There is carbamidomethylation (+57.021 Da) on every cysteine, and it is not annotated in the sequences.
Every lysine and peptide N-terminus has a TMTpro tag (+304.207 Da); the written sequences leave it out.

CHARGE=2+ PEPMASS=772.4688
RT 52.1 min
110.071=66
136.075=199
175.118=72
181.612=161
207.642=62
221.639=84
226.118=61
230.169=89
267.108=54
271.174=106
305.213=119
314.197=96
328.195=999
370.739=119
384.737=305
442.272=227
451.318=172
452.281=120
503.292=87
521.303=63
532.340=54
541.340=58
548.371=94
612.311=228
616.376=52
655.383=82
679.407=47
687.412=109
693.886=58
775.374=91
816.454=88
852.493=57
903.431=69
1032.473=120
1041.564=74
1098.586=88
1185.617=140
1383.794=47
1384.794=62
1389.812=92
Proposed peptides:
* GGLFTALEK (very likely, 90%)
Mods: only the fixed ones; Monoisotopic mass: 1542.9267 Da; Explained intensity: 8%; Bonds covered: 3 of 8; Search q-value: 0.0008; Residues the ladder does not order: G1-L3, T5-E8
Fragment assignments:
110.071=66 "?"
136.075=199 "?"
175.118=72 "?"
181.612=161 "?"
207.642=62 "?"
221.639=84 "?"
226.118=61 "?"
230.169=89 "?"
267.108=54 "?"
271.174=106 "?"
305.213=119 "cleaved tag"
314.197=96 "?"
328.195=999 "?"
370.739=119 "?"
384.737=305 "?"
442.272=227 "?"
451.318=172 "y1"
452.281=120 "?"
503.292=87 "?"
521.303=63 "?"
532.340=54 "b3"
541.340=58 "?"
548.371=94 "?"
612.311=228 "?"
616.376=52 "?"
655.383=82 "?"
679.407=47 "b4"
687.412=109 "?"
693.886=58 "?"
775.374=91 "?"
816.454=88 "?"
852.493=57 "?"
903.431=69 "?"
1032.473=120 "?"
1041.564=74 "?"
1098.586=88 "?"
1185.617=140 "?"
1383.794=47 "?"
1384.794=62 "?"
1389.812=92 "?"

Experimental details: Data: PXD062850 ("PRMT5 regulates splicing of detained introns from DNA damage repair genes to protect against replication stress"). In terms of species, the sample is from Homo sapiens. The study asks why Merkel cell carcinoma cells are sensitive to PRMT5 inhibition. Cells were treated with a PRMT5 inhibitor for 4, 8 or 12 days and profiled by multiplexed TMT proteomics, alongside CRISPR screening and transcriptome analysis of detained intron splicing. Recorded for this sample: material: Merkel cell carcinoma cells. Digestion: trypsin. Instrument: Orbitrap Eclipse; fragmentation: HCD.